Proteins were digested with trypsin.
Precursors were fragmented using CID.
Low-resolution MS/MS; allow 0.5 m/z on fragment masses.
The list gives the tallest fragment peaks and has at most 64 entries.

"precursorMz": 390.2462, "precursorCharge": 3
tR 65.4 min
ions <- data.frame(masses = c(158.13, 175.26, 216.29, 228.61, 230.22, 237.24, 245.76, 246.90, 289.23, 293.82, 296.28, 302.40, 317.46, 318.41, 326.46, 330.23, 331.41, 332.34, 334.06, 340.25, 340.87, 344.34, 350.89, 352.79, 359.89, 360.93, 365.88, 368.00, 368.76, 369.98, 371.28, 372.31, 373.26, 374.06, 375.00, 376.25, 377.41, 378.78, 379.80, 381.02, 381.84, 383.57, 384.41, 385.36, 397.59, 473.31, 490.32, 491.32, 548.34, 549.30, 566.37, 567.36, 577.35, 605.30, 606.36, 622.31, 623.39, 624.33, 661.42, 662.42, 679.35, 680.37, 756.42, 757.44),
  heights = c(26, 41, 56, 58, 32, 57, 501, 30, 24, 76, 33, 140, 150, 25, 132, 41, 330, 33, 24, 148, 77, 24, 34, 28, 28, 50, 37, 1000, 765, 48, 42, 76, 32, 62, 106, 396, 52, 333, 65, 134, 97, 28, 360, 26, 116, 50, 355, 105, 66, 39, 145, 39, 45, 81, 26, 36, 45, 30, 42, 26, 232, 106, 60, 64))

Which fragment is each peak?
{"y1 +K(+229.16)": 376.25, "y2 +N": 490.32, "y2++": 245.76, "y3++ +L": 302.40, "b5": 566.37, "b6 +L": 679.35, "b6++": 340.25, "b7++ +N": 397.59, "b6-H2O++": 331.41, "precursor-H2O+++": 384.41, "y1 isotope": 377.41, "y2 isotope": 491.32, "b5 isotope": 567.36, "b6 isotope": 680.37}

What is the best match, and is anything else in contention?
LHTLTLNK(+229.16) (prob. 95%)